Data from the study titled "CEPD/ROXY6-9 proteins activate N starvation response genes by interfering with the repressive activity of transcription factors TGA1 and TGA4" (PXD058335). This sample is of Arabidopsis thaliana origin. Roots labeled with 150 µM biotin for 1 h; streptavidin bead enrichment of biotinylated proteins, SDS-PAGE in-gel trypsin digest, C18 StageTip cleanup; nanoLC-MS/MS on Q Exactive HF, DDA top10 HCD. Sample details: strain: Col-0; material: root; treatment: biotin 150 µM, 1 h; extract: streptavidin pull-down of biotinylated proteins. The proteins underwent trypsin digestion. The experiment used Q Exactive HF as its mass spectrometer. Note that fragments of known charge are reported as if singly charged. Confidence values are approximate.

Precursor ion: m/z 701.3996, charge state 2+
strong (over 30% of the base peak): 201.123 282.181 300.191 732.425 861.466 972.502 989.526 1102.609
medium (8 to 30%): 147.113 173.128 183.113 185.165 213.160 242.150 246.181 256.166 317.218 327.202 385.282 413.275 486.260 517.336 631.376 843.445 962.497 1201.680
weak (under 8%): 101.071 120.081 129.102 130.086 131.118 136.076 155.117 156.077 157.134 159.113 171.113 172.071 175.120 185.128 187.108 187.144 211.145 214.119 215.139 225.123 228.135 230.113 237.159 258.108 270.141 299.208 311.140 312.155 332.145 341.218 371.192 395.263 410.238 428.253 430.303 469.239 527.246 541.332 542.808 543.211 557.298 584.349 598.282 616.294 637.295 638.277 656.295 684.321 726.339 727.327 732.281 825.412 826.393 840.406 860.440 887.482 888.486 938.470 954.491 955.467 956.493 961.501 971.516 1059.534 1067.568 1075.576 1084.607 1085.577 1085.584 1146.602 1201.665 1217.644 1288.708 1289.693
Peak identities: {"147.11": "y1", "246.18": "y2", "317.22": "y3", "430.30": "y4", "517.34": "y5", "631.38": "y6", "732.43": "y7", "861.47": "y8", "989.53": "y9", "1102.61": "y10", "1201.68": "y11", "1288.71": "y12", "201.12": "b2", "300.19": "b3", "413.28": "b4", "541.33": "b5", "972.50": "b9", "1085.58": "b10", "129.10": "y1-H2O", "130.09": "y1-NH3", "299.21": "y3-H2O", "971.52": "y9-H2O", "486.26": "y9-H2O++", "1084.61": "y10-H2O", "542.81": "y10-H2O++", "183.11": "b2-H2O", "282.18": "b3-H2O", "395.26": "b4-H2O", "954.49": "b9-H2O", "955.47": "b9-NH3", "1067.57": "b10-H2O", "173.13": "a2", "385.28": "a4", "157.13": "int LA-CO", "159.11": "int SV-CO", "171.11": "int AV", "185.13": "int LA", "185.17": "int VL-CO", "187.11": "int SV", "213.16": "int VL", "230.11": "int QE-CO", "242.15": "int LQ", "258.11": "int QE", "341.22": "int VLQ", "371.19": "int LQE", "428.25": "int SVLQ", "101.07": "Imm-Q"}
Candidate sequences:
  LSVLQETNSLAVK (confident, 99%)
Modified residues: none
Molecular formula: C61H108N16O21
Explained intensity: 82%
Bonds covered: 12 of 12
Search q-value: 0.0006